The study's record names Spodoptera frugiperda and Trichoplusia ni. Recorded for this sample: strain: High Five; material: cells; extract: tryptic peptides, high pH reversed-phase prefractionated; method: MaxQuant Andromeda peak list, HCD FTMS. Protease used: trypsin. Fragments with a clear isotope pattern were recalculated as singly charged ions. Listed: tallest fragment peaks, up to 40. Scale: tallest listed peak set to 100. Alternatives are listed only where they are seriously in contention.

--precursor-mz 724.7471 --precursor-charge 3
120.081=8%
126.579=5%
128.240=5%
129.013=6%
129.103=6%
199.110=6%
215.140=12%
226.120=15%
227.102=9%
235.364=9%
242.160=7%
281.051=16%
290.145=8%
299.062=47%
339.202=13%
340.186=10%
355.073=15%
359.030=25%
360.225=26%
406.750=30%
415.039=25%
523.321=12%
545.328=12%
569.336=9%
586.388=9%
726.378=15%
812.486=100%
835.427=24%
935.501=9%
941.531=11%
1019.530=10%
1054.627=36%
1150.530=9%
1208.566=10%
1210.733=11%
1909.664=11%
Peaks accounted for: 360.225 = y4, 586.388 = y6 +LI, 812.486 = y8 +PE, 406.750 = y8++, 941.531 = y9 +E, 1054.627 = y10 +L, 523.321 = b5, 129.103 = y1-H2O, 339.202 = internal LPQ, 340.186 = internal LEP
What it could be:
  ALPQLPNVEGVLEPELIVGGK (strong)
Molecular formula: C99H166N24O30 | Theoretical neutral mass: 2171.2202 Da | Precursor mass error: -0.3 ppm | Matched intensity: 43% | Backbone bonds with an ion: 6 of 20 | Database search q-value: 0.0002 | Residues whose order the peaks leave open: A1-L5, P6-V11, P14-E15, V18-K21